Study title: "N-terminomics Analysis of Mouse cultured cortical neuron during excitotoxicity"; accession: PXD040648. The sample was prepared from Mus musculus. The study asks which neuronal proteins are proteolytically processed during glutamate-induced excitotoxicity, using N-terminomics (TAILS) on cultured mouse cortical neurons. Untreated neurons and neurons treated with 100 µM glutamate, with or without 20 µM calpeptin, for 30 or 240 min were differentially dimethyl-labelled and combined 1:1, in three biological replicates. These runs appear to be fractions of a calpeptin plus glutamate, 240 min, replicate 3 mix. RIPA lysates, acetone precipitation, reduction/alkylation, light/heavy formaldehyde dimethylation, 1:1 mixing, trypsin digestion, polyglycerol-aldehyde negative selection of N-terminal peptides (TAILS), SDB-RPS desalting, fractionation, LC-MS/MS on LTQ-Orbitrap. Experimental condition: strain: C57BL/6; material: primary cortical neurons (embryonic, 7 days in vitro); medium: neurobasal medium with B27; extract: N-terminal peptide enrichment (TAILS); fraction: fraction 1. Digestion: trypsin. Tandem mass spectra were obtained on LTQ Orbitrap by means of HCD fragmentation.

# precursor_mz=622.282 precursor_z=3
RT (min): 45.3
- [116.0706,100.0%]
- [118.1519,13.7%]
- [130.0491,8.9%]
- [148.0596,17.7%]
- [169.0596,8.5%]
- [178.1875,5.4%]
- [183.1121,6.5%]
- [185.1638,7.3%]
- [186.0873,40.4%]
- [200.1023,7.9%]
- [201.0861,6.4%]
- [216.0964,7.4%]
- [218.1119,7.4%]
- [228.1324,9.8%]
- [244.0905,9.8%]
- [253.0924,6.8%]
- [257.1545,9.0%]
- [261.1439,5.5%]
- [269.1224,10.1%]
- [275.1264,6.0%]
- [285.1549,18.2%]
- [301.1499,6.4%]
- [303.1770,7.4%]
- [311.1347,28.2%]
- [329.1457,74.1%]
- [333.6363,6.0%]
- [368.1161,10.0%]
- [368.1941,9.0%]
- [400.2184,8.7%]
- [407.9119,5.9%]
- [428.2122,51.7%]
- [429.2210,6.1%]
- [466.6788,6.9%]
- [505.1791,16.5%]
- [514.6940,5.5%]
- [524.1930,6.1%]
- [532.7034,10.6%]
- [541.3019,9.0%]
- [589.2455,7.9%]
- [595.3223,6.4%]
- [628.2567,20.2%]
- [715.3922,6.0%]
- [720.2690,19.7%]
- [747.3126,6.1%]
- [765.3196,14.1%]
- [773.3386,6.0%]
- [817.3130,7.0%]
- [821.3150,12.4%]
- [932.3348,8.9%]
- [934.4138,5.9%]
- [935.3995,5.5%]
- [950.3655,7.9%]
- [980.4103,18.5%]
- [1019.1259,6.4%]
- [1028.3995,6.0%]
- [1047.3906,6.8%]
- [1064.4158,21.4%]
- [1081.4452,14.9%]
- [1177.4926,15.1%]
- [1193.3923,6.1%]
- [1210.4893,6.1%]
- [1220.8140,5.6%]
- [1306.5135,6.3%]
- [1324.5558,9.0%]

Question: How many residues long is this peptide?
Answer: Length: 16 residues.

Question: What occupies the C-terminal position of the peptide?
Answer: E (glutamate).

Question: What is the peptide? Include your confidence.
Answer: (+28.03)-DGQVINETSQHHDDLE
ID confidence: 90%
Could also be: nothing close

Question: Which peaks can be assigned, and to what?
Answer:
m/z 148.0596: y1
m/z 261.1439: y2
m/z 628.2567: y5
m/z 765.3196: y6
m/z 980.4103: y8
m/z 1081.4452: y9
m/z 1210.4893: y10
m/z 1324.5558: y11
m/z 201.0861: b2
m/z 329.1457: b3
m/z 428.2122: b4
m/z 541.3019: b5
m/z 130.0491: y1-H2O
m/z 747.3126: y6-H2O
m/z 1064.4158: y9-NH3
m/z 1306.5135: y11-H2O
m/z 311.1347: b3-H2O
m/z 116.0706: a1
m/z 301.1499: a3
m/z 400.2184: a4
m/z 186.0873: internal-GQ
m/z 216.0964: internal-SQ
m/z 228.1324: internal-QV
m/z 244.0905: internal-NE
m/z 253.0924: internal-HD
m/z 275.1264: internal-HH
m/z 285.1549: internal-GQV
m/z 505.1791: internal-HHDD

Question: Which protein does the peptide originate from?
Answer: Vimentin (Vim, P20152), residues 451 to 466.

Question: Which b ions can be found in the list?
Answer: b2, b3, b4 and b5.

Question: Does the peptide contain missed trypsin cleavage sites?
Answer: No site was missed.